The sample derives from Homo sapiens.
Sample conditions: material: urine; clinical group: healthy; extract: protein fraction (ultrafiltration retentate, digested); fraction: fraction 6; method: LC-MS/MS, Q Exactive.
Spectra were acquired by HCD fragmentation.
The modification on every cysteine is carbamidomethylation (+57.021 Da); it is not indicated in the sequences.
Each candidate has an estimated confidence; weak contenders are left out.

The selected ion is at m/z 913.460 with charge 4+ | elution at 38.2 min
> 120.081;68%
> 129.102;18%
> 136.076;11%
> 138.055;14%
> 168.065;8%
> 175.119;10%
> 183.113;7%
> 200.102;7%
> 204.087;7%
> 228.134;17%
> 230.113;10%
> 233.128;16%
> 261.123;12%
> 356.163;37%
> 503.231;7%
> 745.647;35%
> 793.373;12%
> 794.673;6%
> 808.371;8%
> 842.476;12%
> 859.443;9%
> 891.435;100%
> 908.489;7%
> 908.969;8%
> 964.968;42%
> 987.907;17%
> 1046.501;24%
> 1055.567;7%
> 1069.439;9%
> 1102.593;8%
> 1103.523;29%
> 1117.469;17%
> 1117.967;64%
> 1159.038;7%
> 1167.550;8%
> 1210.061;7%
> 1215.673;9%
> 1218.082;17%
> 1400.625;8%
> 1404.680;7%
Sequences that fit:
1. LNSASLKQPYITQNYFPVGTVVEYECRPGYR isolated at M+1 0.90
Matched intensity: 58%; Bonds covered: 11 of 30; From protein: Complement decay-accelerating factor (CD55, P08174); Species: Homo sapiens; Precursor neutral mass: 3649.811 Da (M+1 peak)
Fragment assignments:
> 120.081;68% <imm(F)>
> 129.102;18% <?>
> 136.076;11% <imm(Y)>
> 138.055;14% <?>
> 168.065;8% <?>
> 175.119;10% <y1>
> 183.113;7% <?>
> 200.102;7% <?>
> 204.087;7% <?>
> 228.134;17% <b2>
> 230.113;10% <internal TQ>
> 233.128;16% <internal PY-CO>
> 261.123;12% <internal PY>
> 356.163;37% <?>
> 503.231;7% <?>
> 745.647;35% <?>
> 793.373;12% <y13²⁺>
> 794.673;6% <?>
> 808.371;8% <?>
> 842.476;12% <b8>
> 859.443;9% <?>
> 891.435;100% <y15²⁺>
> 908.489;7% <?>
> 908.969;8% <?>
> 964.968;42% <y16²⁺>
> 987.907;17% <?>
> 1046.501;24% <y17²⁺>
> 1055.567;7% <?>
> 1069.439;9% <?>
> 1102.593;8% <b10>
> 1103.523;29% <y18²⁺>
> 1117.469;17% <?>
> 1117.967;64% <?>
> 1159.038;7% <y19-NH3²⁺>
> 1167.550;8% <y19²⁺>
> 1210.061;7% <?>
> 1215.673;9% <b11>
> 1218.082;17% <y20²⁺>
> 1400.625;8% <?>
> 1404.680;7% <y23²⁺>